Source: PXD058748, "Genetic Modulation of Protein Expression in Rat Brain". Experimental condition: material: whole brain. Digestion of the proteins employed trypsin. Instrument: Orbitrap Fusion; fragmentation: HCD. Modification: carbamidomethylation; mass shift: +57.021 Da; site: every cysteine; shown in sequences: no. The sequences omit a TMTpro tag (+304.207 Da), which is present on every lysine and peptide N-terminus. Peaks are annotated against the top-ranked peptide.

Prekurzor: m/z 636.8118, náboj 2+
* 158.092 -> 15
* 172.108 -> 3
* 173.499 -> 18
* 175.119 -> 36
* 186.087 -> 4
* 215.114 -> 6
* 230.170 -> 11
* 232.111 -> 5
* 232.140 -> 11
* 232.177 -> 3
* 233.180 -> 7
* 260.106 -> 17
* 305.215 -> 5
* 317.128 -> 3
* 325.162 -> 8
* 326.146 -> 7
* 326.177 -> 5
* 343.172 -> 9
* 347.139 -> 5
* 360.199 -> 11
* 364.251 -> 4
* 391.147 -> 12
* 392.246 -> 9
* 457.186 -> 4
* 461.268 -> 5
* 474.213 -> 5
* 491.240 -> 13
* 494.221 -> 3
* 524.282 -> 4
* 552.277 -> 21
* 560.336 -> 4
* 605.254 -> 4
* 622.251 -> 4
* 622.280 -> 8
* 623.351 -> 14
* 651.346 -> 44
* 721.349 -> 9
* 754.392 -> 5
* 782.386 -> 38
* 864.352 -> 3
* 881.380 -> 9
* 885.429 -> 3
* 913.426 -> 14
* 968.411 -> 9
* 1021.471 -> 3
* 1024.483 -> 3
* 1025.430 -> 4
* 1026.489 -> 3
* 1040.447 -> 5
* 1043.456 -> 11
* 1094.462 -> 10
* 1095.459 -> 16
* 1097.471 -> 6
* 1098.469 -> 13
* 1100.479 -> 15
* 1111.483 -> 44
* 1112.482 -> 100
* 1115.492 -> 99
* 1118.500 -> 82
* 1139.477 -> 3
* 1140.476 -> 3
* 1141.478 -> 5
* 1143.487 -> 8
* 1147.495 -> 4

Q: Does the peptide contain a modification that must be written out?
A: No reportable modification.

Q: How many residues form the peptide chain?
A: The peptide is 8 residues long.

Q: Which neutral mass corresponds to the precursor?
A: The calculation (m/z − 1.00728) × 2 returns 1271.609 Da.

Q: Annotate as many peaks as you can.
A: 175.119 -> y1 +R, 232.140 -> y2 +G, 360.199 -> y3 +Q, 491.240 -> y4 +M, 622.280 -> y5 +M, 721.349 -> y6 +V, 881.380 -> y7 +C, 392.246 -> b1 +S, 552.277 -> b2 +C, 651.346 -> b3 +V, 782.386 -> b4 +M, 913.426 -> b5 +M, 158.092 -> y1-NH3, 215.114 -> y2-NH3, 343.172 -> y3-NH3, 474.213 -> y4-NH3, 605.254 -> y5-NH3, 864.352 -> y7-NH3, 364.251 -> a1, 524.282 -> a2, 623.351 -> a3, 754.392 -> a4, 885.429 -> a5, 317.128 -> internal MQG, 391.147 -> internal CVM, 305.215 -> tag ion

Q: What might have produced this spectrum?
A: SCVMMQGR
Certainty: 99%
Not ruled out: nothing close

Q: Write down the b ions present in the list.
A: b1, b2, b3, b4 and b5.